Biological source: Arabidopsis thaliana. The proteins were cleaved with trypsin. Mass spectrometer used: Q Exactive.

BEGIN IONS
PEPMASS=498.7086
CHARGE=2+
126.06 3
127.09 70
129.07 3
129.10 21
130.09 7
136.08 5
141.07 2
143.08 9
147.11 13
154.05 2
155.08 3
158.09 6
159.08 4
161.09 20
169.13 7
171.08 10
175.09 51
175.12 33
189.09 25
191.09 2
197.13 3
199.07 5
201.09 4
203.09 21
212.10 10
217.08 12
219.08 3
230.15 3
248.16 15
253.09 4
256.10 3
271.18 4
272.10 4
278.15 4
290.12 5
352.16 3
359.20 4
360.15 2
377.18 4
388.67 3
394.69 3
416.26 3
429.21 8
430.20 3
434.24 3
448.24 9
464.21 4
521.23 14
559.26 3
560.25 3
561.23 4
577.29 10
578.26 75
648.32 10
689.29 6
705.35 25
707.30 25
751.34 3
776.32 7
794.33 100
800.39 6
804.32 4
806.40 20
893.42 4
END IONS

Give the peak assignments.
y1 175.12
y3 377.18
y4 464.21
y5 521.23
y6 578.26
y7 707.30
y8 794.33
b2 203.09
b3 290.12
y1-NH3 158.09
y3-NH3 360.15
y6-H2O 560.25
y6-NH3 561.23
y7-H2O 689.29
y8-H2O 776.32
y8-H2O 2+ 388.67
a2 175.09
internal-SE-CO 189.09
internal-MS-CO 191.09
internal-SE-H2O 199.07
internal-SE 217.08
internal-MS 219.08

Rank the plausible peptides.
AMSEGGSSDR - firm, 99%